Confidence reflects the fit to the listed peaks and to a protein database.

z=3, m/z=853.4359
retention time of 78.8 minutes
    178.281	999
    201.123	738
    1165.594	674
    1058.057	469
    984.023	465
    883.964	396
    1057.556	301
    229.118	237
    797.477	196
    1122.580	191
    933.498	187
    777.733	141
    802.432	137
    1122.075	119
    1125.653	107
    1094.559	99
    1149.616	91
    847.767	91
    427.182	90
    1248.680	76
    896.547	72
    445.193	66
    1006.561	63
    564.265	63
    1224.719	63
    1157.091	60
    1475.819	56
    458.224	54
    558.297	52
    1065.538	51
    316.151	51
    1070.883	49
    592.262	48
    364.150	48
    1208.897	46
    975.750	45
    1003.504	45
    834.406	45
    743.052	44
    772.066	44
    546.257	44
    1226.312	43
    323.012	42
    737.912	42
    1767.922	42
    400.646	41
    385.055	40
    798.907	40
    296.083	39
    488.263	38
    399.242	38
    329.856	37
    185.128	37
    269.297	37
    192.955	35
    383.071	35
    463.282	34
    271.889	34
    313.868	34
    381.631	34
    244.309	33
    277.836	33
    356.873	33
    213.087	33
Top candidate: DISEFTVYESYVTQVPLHFRK
Conf.: 0.99
Mods: none
Elemental formula: C119H176N28O35
Calculated mass: 2557.2853 Da
Intensity explained: 64%
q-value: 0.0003
Protein's organism: Bacillus subtilis
Measured neutral mass: 2557.286 Da
Order not fixed by the main ion series: D1-I2, S10-Y11, T13-Q14, P16-K21
Assigned peaks: a(2) at 201.123 | y(19)(2+) at 1165.594 | y(17)(2+) iso1 at 1058.057 | y(16)(2+) at 984.023 | y(14)(2+) at 883.964 | y(17)(2+) at 1057.556 | b(2) at 229.118 | y(6) at 797.477 | y(18)(2+) iso1 at 1122.580 | y(15)(2+) at 933.498 | y(13)(2+) at 802.432 | y(18)(2+) at 1122.075 | y(9) at 1125.653 | parent-17(3+) at 847.767 | b(4)-18 at 427.182 | y(7) at 896.547 | b(4) at 445.193 | a(5) at 564.265 | y(10) at 1224.719 | y(19)-17(2+) at 1157.091 | b(3) at 316.151 | b(5) at 592.262 | internal SEF at 364.150 | y(12)(2+) at 737.912 | y(6)(2+) at 399.242

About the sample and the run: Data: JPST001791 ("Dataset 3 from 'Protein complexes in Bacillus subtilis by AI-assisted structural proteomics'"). Organism: Bacillus subtilis subsp. subtilis str. 168. Conditions of this sample: strain: 168; material: cells, soluble proteome; treatment: in-cell crosslinking with DSSO; extract: crosslinked peptides enriched by cation exchange and size exclusion chromatography. Protease for the digest: trypsin. What were the spectra measured on? Orbitrap Fusion Lumos.